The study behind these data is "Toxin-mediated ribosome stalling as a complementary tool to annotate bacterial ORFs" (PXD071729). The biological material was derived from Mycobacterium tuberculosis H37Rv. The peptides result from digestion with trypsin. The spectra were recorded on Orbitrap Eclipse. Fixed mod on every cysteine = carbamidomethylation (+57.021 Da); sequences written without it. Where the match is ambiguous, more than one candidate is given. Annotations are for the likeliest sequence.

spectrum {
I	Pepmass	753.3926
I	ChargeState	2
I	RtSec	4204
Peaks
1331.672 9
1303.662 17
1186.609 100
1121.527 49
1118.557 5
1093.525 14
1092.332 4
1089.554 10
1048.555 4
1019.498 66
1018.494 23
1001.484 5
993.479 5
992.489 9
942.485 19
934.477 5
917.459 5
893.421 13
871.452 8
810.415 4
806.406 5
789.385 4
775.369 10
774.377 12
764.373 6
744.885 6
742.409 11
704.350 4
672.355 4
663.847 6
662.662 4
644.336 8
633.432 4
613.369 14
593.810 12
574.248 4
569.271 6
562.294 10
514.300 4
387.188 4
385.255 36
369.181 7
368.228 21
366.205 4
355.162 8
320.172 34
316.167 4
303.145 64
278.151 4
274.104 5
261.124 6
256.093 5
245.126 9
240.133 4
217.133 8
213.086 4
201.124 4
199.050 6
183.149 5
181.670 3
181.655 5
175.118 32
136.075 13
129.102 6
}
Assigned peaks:
mz,ion
136.075,imm. Y
175.118,y(1)
217.133,internal PF-CO
245.126,internal PF
303.145,b(2)-NH3
316.167,internal PFA
320.172,b(2)
368.228,y(3)-NH3
385.255,y(3)
514.300,y(4)
574.248,internal PFAEE
593.810,y(10)++
613.369,y(5)
742.409,y(6)
744.885,precursor-NH3++
764.373,b(6)
871.452,y(7)
893.421,b(7)
942.485,y(8)
992.489,b(8)
1089.554,y(9)
1093.525,a(9)
1121.527,b(9)
1186.609,y(10)
1303.662,a(11)
1331.672,b(11)
Proposed peptide: YRPFAEEVEPIR (0.99)
Modified residues: none; Precursor mass error: +2.1 ppm; Explained intensity: 65%; Bonds covered: 9 of 11; From protein: 2-isopropylmalate synthase (leuA, P9WQB3); Protein positions: 46-57; Organism: Mycobacterium tuberculosis; Order not shown by the fragments: Y1-R2, P10-I11
Probably mixed in: LDGTVPFPDSATGAR, 2+, precursor 752.38. Ions: b(4) 387.188, y(6) 562.294, y(8) 774.377, y(10) 1018.494